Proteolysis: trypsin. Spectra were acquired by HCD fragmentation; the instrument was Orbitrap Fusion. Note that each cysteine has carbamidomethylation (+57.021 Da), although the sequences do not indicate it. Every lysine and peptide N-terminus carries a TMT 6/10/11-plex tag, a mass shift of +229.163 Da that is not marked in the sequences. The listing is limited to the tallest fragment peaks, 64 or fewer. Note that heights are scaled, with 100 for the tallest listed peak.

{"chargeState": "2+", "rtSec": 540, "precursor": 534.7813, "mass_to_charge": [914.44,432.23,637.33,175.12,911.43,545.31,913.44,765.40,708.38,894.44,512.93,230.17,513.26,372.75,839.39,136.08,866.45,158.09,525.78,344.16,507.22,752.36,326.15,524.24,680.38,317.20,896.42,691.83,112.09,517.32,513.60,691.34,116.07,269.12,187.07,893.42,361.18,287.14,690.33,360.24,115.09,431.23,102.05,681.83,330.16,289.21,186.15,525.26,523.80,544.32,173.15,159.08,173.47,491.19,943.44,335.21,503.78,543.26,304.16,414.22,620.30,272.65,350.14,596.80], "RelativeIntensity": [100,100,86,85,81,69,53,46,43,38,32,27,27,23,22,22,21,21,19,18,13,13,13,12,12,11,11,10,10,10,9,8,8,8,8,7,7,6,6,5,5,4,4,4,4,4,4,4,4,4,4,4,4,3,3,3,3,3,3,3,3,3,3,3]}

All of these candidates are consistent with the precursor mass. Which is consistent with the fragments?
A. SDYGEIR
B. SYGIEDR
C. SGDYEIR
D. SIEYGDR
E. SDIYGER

E, SDIYGER.

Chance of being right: 0.99
Annotated peaks: 175.12: y1, 304.16: y2, 361.18: y3, 524.24: y4, 637.33: y5, 752.36: y6, 317.20: b1, 432.23: b2, 545.31: b3, 708.38: b4, 765.40: b5, 894.44: b6, 158.09: y1-NH3, 287.14: y2-NH3, 344.16: y3-NH3, 507.22: y4-NH3, 620.30: y5-NH3, 414.22: b2-H2O, 289.21: a1, 517.32: a3, 680.38: a4, 866.45: a6, 525.78: precursor-H2O++, 159.08: internal GE-CO, 187.07: internal GE, 350.14: internal YGE, 102.05: immonium E, 112.09: immonium R-NH3, 136.08: immonium Y, 230.17: intact tag